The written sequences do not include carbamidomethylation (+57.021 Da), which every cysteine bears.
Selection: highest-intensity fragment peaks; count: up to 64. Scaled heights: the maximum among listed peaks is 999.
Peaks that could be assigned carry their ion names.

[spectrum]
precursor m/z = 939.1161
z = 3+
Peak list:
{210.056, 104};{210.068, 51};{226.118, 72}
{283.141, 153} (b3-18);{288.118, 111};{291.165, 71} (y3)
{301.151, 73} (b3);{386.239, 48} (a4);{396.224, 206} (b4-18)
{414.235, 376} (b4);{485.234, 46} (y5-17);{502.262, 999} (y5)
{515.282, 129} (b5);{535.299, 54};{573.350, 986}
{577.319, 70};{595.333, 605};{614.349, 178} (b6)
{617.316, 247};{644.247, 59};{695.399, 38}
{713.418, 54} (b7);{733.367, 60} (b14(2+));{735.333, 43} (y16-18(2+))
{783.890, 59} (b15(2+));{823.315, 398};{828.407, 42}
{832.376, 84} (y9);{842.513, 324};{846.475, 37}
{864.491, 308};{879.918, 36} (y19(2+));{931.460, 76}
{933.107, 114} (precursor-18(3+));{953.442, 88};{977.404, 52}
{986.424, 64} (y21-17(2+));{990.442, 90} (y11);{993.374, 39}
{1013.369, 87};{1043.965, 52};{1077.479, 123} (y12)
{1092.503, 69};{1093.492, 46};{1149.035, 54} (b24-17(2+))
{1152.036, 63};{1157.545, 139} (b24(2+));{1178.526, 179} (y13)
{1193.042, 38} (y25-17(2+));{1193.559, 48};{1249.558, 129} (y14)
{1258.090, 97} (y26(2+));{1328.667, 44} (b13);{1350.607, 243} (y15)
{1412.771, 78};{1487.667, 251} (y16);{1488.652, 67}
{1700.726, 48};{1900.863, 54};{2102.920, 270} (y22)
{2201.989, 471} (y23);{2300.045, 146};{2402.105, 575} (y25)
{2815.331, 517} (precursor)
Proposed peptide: GDKLTVVNDDSAIHTATSGTGASDPNSGK (99%)
Calculated mass: 2814.3268 Da
Precursor mass error: -0.1 ppm
Intensity explained: 57%
Protein: Putative blue (Type 1) copper domain protein (NVIE_027550, A0A060HVG4)
Residues: 214-242
Residues whose order the peaks leave open: G1-K3, N8-D10, S11-I13, G19-T20, G21-D24, P25-N26, S27-K29

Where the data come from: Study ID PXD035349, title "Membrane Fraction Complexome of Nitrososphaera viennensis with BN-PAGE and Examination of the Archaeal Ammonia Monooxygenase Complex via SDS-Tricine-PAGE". organism=Nitrososphaera viennensis EN76. Recorded for this sample: strain: EN76; material: membrane fraction; medium: freshwater medium with ammonium chloride and pyruvate; setting: continuous bioreactor culture; extract: n-dodecyl-beta-D-maltoside solubilised membrane proteins, gel bands. Digested with trypsin. The mass spectrometer was Q Exactive HF. Multiply charged fragments may be listed at their singly charged m/z, since the data were charge-deconvoluted.